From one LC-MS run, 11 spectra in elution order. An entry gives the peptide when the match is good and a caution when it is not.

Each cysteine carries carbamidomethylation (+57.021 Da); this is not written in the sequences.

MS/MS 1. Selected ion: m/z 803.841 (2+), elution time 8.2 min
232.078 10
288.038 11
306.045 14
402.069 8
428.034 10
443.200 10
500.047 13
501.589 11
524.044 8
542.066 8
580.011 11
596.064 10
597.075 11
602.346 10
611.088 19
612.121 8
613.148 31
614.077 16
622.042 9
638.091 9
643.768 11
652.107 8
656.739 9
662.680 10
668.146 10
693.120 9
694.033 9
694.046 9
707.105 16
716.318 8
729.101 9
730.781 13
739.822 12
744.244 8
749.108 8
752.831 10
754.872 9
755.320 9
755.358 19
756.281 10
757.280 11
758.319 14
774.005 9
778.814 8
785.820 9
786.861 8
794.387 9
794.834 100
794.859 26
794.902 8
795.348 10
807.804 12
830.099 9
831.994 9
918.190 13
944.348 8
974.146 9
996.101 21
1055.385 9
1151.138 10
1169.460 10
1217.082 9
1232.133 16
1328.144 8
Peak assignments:
643.768 b11^2
730.781 b13^2
794.834 precursor-H2O^2
944.348 b7
1055.385 b8-H2O
Proposed sequence: EKRDDGY[Phospho]EAAASSK
Estimated confidence: possible, 60%

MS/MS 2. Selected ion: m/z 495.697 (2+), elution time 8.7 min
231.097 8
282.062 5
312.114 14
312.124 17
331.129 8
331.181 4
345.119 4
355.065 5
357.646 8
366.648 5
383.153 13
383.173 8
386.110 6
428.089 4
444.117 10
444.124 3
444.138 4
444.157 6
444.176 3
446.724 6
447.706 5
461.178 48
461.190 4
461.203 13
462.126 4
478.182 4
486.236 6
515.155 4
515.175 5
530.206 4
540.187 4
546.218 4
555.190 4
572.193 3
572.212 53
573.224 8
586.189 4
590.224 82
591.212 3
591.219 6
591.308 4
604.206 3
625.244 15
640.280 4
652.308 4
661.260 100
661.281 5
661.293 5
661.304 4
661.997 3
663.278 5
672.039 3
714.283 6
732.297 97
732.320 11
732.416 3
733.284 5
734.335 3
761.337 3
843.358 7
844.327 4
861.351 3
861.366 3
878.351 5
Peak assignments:
231.097 a2
312.124 b3-H2O
331.129 y5^2
357.646 y6-H2O^2
366.648 y6^2
383.153 b4-H2O
444.117 int. AEY[Phospho]
444.157 y3-NH3
461.178 y3
515.155 int. AAEY[Phospho]
530.206 b5
572.212 y4-H2O
590.224 y4
661.260 y5
714.283 y6-H2O
732.297 y6
844.327 y7-NH3
861.351 y7
Proposed sequence: EEAAEY[Phospho]AK
Estimated confidence: confident, 99%
PTMs: phosphorylation on Y6 | Calculated monoisotopic mass: 989.3743 Da

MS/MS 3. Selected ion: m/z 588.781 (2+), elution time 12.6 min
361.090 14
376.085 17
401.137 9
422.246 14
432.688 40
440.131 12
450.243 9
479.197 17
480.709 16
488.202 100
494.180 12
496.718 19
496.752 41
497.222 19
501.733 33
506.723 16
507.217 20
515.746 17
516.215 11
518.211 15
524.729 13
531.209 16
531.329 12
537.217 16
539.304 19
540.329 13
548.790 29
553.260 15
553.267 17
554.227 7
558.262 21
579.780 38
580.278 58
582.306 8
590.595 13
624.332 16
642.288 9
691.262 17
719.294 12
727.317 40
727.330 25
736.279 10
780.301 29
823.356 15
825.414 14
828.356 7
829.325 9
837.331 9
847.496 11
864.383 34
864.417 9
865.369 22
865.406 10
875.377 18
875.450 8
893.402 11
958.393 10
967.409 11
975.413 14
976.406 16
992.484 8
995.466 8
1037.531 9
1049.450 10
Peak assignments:
422.246 a4
432.688 y6^2
450.243 b4
488.202 y7-NH3^2
494.180 int. Y[Phospho]LH
496.718 y7^2
497.222 y7^2 13C
506.723 b8-H2O^2
507.217 b8-NH3^2
553.260 y8^2
579.780 precursor-H2O^2
580.278 precursor-NH3^2
727.317 y5
780.301 b6
864.383 y6
875.377 b7-H2O
893.402 b7
975.413 y7-NH3
Proposed sequence: ALQHSY[Phospho]LHK
Estimated confidence: confident, 99%
PTMs: phosphorylation on Y6 | Calculated monoisotopic mass: 1175.5489 Da

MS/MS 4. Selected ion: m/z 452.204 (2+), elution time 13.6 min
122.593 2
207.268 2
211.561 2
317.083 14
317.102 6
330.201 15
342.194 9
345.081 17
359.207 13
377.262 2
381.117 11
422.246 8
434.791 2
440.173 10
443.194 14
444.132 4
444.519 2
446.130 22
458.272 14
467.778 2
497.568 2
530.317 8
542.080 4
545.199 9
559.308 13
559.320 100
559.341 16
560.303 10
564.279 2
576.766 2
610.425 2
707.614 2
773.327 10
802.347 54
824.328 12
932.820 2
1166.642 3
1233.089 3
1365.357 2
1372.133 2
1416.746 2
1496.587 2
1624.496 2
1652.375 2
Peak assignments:
345.081 b2
359.207 y3
443.194 precursor-H2O^2
446.130 b3
458.272 y4
545.199 b4
559.320 y5
802.347 y6
Proposed sequence: TY[Phospho]TVSPR
Estimated confidence: confident, 98%
PTMs: phosphorylation on Y2 | Calculated monoisotopic mass: 902.3899 Da

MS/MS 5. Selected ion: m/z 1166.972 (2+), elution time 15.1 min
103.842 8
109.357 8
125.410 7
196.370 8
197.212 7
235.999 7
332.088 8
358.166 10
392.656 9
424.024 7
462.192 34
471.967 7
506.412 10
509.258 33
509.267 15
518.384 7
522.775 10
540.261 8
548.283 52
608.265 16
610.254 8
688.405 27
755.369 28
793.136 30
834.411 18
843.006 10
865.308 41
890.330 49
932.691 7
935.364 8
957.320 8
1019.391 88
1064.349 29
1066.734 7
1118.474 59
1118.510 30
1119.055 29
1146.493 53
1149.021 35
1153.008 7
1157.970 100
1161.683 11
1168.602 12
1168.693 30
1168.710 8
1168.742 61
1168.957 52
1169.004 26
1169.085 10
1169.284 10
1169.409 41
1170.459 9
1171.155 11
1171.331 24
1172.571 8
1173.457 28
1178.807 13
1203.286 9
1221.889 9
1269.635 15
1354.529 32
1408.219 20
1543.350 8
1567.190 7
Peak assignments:
462.192 y4
509.267 b5
548.283 b6-H2O
834.411 b10
1064.349 y9
1157.970 precursor-H2O^2
Proposed sequence: APKPDGPGGGPGGSHMGGNY[Phospho]GDDR
Estimated confidence: possible, 55%

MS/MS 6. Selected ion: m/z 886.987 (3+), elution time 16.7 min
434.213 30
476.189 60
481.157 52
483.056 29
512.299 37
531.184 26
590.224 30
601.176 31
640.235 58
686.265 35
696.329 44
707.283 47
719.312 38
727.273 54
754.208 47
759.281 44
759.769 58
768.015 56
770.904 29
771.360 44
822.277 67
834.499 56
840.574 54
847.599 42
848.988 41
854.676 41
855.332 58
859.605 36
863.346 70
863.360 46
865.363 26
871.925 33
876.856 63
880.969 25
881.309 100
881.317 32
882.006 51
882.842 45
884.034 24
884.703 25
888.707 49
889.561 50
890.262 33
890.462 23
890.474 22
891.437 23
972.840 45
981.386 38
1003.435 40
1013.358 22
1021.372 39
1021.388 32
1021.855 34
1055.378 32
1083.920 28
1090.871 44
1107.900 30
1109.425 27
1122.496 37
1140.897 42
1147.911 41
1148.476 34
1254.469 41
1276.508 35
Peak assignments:
481.157 b4
707.283 y11^2
759.281 b13^2
880.969 precursor-H2O^3
881.309 precursor-NH3^3
972.840 y16^2
1021.372 y17^2
1055.378 y8
Proposed sequence: DYSDHPSGGSY[Phospho]RDSY[Phospho]ESYGNSR
Estimated confidence: unlikely, 35%
Lower-ranked matches: DYSDHPSGGSY[Phospho]RDSYESY[Phospho]GNSR (unlikely, 20%); DYSDHPSGGSYRDSY[Phospho]ESY[Phospho]GNSR (unlikely, 5%); DYSDHPSGGSY[Phospho]RDSYES[Phospho]YGNSR (unlikely, 5%)
The peaks do not settle the modification site.

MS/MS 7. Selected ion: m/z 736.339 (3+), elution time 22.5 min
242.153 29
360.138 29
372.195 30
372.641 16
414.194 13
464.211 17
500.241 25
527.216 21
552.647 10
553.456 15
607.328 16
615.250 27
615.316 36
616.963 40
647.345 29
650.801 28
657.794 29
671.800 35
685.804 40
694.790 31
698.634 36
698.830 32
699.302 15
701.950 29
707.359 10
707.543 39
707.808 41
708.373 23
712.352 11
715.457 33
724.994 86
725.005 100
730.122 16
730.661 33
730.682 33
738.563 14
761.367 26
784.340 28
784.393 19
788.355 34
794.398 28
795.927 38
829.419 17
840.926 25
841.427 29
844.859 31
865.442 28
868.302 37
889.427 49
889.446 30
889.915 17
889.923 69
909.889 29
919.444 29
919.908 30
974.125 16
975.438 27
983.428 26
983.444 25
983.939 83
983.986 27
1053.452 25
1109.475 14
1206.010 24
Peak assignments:
242.153 b2
500.241 b4
671.800 b10^2
707.359 y7
730.661 precursor-NH3^3
794.398 y8
844.859 b14^2
865.442 y9
909.889 y16-H2O^2
983.428 y17^2
Proposed sequence: LQEESLRQDY[Phospho]ASTSASVSR
Estimated confidence: probable, 90%
PTMs: phosphorylation on Y10 | Calculated monoisotopic mass: 2205.9903 Da

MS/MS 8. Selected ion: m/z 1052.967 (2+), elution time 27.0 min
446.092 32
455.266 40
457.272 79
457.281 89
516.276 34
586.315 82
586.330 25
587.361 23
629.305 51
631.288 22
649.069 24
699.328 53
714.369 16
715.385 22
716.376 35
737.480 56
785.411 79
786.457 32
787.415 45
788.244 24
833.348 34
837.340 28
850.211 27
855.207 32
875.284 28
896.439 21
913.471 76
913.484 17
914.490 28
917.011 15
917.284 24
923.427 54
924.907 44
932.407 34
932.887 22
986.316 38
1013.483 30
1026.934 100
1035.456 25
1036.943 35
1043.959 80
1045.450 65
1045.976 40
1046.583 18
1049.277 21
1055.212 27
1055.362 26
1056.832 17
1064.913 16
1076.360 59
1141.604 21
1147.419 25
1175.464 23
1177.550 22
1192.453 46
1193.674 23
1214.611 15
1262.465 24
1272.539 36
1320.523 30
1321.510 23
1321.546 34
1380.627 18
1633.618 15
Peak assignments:
446.092 int. DY[Phospho]S
457.281 y4
586.315 y5
714.369 y6
785.411 y7
896.439 y8-NH3
913.471 y8
932.407 y15^2
1043.959 precursor-H2O^2
1076.360 b8-NH3
1192.453 b9
1214.611 y11
1320.523 b10
Proposed sequence: QLYQDY[Phospho]SDVQAQEPNVK
Estimated confidence: possible, 45%
Lower-ranked matches: QLY[Phospho]QDYSDVQAQEPNVK (possible, 40%)
The peaks do not settle the modification site.

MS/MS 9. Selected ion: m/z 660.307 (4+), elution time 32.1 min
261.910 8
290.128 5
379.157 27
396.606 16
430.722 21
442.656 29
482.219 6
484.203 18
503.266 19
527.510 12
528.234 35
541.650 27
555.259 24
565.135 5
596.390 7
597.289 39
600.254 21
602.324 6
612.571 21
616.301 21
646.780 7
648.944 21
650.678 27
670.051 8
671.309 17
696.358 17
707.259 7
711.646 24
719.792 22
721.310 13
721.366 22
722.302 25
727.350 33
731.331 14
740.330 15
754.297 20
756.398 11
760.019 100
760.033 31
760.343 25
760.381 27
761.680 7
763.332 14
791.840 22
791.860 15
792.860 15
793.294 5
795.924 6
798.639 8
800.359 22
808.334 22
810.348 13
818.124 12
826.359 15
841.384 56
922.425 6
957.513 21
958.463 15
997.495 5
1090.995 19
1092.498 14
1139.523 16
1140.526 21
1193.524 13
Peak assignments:
484.203 int. PPDSS
528.234 y12^3
597.289 int. PPDSSL
616.301 y5
760.019 y19^3
791.840 y12^2
826.359 b9-H2O
841.384 y13^2
1090.995 y18^2
1139.523 y19^2
Proposed sequence: TTGTPPDSSLVTY[Phospho]ELHSRPEQDK
Estimated confidence: possible, 60%

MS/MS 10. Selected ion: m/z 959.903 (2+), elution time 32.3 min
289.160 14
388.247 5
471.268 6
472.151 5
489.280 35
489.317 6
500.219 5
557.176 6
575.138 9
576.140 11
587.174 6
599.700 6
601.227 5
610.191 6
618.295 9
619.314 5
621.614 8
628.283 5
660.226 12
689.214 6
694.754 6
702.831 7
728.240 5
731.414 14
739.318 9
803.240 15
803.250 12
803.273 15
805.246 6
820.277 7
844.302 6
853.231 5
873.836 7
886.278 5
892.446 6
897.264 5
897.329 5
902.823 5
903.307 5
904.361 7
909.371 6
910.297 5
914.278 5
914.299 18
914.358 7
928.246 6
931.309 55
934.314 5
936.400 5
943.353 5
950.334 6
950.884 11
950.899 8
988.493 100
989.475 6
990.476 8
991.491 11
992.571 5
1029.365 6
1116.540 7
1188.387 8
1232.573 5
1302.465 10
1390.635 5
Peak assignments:
289.160 y2
471.268 y4-H2O
472.151 int. DY[Phospho]L
489.280 y4
500.219 int. PCLE
575.138 b4
587.174 int. DDY[Phospho]L
731.414 y6
803.250 b6
903.307 a7
909.371 y14^2
914.278 b7-NH3
931.309 b7
950.899 precursor-H2O^2
988.493 y8
1116.540 y9
1188.387 b9
Proposed sequence: TDDY[Phospho]LDQPCLETVNR
Estimated confidence: confident, 98%
PTMs: phosphorylation on Y4 | Calculated monoisotopic mass: 1917.7816 Da

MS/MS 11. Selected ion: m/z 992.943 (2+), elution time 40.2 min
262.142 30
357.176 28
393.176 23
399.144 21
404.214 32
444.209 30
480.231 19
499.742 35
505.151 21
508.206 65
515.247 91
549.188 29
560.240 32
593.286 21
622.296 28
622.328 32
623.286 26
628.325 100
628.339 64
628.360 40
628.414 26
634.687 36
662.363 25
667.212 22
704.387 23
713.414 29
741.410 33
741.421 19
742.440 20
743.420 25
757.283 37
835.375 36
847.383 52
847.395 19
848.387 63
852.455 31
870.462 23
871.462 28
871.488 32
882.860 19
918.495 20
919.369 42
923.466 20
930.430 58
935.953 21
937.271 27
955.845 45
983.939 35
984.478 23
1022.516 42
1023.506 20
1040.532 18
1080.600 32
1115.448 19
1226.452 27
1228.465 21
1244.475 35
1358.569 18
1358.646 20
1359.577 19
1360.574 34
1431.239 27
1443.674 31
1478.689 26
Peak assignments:
262.142 y2
357.176 int. EVQ
393.176 y3
444.209 b4
508.206 y4
515.247 b5
628.325 b6
713.414 a7
741.410 b7
835.375 y14^2
847.383 y7
852.455 b8-H2O
870.462 b8
930.430 y8-H3PO4
983.939 precursor-H2O^2
1040.532 b10-H3PO4
1115.448 y9
1226.452 y10-H2O
1244.475 y10
Proposed sequence: SEVQAIIEST[Phospho]PELDMDK
Estimated confidence: probable, 85%
Lower-ranked matches: SEVQAIIES[Phospho]TPELDMDK (unlikely, 15%)
The peaks do not settle the modification site.
PTMs: phosphorylation on T10 | Calculated monoisotopic mass: 1983.8748 Da

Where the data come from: In terms of species, the sample is from Homo sapiens. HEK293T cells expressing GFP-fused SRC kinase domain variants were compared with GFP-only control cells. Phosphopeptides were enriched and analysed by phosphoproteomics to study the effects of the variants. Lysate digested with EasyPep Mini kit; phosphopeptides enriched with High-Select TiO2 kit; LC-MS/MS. Experimental condition: strain: HEK293T; material: cell lysate; extract: TiO2 phosphopeptide enrichment. Enzyme: trypsin.